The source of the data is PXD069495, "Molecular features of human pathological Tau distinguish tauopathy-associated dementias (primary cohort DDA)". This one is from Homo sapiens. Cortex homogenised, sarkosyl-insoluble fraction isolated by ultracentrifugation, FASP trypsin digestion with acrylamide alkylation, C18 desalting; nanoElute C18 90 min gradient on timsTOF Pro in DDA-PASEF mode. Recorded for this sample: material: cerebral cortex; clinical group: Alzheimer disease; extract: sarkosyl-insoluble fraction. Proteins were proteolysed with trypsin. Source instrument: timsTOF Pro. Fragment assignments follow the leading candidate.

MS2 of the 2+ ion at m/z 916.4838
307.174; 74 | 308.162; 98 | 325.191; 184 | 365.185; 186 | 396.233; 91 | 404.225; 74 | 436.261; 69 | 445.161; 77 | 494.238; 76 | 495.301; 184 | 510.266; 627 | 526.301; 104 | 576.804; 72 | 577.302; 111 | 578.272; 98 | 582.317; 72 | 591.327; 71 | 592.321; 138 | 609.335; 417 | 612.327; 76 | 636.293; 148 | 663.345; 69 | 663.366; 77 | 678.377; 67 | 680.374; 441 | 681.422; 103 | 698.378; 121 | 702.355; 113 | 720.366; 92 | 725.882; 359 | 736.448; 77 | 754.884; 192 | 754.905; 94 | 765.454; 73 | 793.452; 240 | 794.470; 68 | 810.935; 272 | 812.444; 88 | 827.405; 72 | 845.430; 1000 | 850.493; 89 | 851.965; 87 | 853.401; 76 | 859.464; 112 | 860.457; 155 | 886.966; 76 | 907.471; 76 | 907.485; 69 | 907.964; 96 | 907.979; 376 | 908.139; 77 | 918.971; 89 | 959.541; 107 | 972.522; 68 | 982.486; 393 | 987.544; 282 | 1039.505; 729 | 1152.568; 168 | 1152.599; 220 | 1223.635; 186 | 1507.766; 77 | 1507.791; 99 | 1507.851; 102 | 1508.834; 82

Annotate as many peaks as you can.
{"b3-H2O": 307.174, "b3-NH3": 308.162, "b3": 325.191, "b4-NH3": 365.185, "y4": 404.225, "b6": 510.266, "y11^2": 576.804, "y5": 578.272, "b7-H2O": 591.327, "b7": 609.335, "y12^2": 612.327, "b8-NH3": 663.345, "b8": 680.374, "y15^2": 725.882, "b9": 793.452, "y17^2": 810.935, "y8-H2O": 827.405, "y8": 845.430, "b10": 850.493, "y18^2": 859.464, "precursor-H2O^2": 907.485, "precursor-NH3^2": 907.964, "a11": 959.541, "y9": 982.486, "b11": 987.544, "y10": 1039.505, "y11": 1152.599, "y12": 1223.635, "y16": 1507.791}

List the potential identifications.
NPLGGAVALGHPLGC(pam)TGAR, near certain